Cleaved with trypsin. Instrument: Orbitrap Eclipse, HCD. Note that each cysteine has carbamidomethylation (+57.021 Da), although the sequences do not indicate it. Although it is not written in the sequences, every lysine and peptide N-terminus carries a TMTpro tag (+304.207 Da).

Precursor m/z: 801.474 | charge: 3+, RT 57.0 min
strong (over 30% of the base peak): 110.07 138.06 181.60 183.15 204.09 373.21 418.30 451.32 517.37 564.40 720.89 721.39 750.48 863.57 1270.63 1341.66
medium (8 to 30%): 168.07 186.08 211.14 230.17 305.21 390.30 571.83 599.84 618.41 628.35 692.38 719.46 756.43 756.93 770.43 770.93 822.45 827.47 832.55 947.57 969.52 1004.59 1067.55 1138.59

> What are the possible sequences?
IVTTLN(+0.98)GHGGQGVIWLK
Reliability: firm, 99%
Competing matches: none close

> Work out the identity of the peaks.
m/z 110.07: imm(H)
m/z 305.21: tag ion
m/z 390.30: a1
m/z 418.30: b1
m/z 451.32: y1
m/z 517.37: b2
m/z 564.40: y2
m/z 599.84: b9^2+
m/z 618.41: b3
m/z 628.35: b10^2+
m/z 692.38: b11^2+
m/z 719.46: b4
m/z 720.89: b12^2+
m/z 721.39: b12^2+ iso1
m/z 750.48: y3
m/z 770.43: b13^2+
m/z 770.93: b13^2+ iso1
m/z 832.55: b5
m/z 863.57: y4
m/z 947.57: b6
m/z 1004.59: b7

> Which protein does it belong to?
Guanine nucleotide-binding protein subunit beta-like protein 1 (Gnb1l, Q9EQ15), residues 58 to 74.

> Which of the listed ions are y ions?
y1, y2, y3 and y4.

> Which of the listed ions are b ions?
b1, b2, b3, b4, b5, b6, b7, b9, b10, b11, b12 and b13.

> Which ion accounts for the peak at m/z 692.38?
The ion b11^2+ accounts for m/z 692.38: the first 11 residues (IVTTLNGHGGQ), charge 2+.